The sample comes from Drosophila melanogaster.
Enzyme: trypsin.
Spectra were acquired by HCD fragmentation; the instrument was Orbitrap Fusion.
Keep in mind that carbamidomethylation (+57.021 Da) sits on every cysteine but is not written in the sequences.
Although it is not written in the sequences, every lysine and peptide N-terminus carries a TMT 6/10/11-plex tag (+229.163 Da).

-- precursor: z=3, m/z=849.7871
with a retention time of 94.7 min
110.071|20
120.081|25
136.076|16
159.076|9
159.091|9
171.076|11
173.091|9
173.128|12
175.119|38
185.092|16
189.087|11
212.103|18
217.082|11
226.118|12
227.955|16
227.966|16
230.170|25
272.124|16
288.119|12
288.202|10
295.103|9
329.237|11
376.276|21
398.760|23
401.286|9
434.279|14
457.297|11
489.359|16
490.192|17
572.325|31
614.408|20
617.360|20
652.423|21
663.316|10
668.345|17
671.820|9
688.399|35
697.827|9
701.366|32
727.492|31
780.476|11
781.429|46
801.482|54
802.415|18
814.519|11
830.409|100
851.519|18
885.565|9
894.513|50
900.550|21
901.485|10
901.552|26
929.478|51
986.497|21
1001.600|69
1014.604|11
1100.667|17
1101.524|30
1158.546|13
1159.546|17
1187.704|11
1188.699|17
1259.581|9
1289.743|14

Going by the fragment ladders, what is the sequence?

A precursor at m/z 849.7871 with charge 3+ means a neutral mass of 2546.339 Da.

Starting from water plus a proton (19.018), the y series reads from the C-terminus:
y1 175.119: +156.101 = R
y2 288.202: +113.083 = L/I
y3 401.286: +113.084 = L/I
y5 617.360: +216.074 = possibly D + T, or E + S
y6 688.399: +71.039 = A
y7 801.482: +113.083 = L/I
y8 900.550: +99.068 = V
y9 1001.600: +101.050 = T
y10 1100.667: +99.067 = V
y11 1187.704: +87.037 = S
Delta (MH+ - last y): 1359.64 = an unassigned stretch

b-ion series, N-terminus onward, starting at 1.007 (a proton):
b1 329.237: +328.230 = V with the terminal +229.16
b2 457.297: +128.060 = Q
b3 572.325: +115.028 = D
b4 701.366: +129.041 = E
b5 830.409: +129.043 = E
b6 929.478: +99.069 = V
b7 986.497: +57.019 = G
b8 1101.524: +115.027 = D
b9 1158.546: +57.022 = G

Across the two ladders, b 1158.546 to the complement of y 1187.704: 202.10 = maybe T + T

These steps get as far as VQDEEVGDG[202.10 Da]SVTVLA[216.074 Da]LLR, leaving the gaps open. L = Leu or Ile.

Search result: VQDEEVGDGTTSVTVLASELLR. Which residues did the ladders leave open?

TT accounts for the 202.10 gap (calc. 202.095).
SE accounts for the 216.074 gap (calc. 216.075).
Whole peptide: calculated 2546.328 Da, measured 2546.339.

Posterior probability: 99%
Explained peaks: 159.076 [internal-GT], 171.076 [internal-TS-H2O], 175.119 [y1], 189.087 [internal-TS], 217.082 [internal-SE], 230.170 [tag ion], 272.124 [internal-VGD], 288.119 [internal-ASE], 288.202 [y2], 329.237 [b1], 401.286 [y3], 457.297 [b2], 572.325 [b3], 617.360 [y5], 688.399 [y6], 701.366 [b4], 781.429 [y15++], 801.482 [y7], 802.415 [a5], 830.409 [b5], 900.550 [y8], 901.485 [a6], 929.478 [b6], 986.497 [b7], 1001.600 [y9], 1100.667 [y10], 1101.524 [b8], 1158.546 [b9], 1159.546 [b9 M+1], 1187.704 [y11]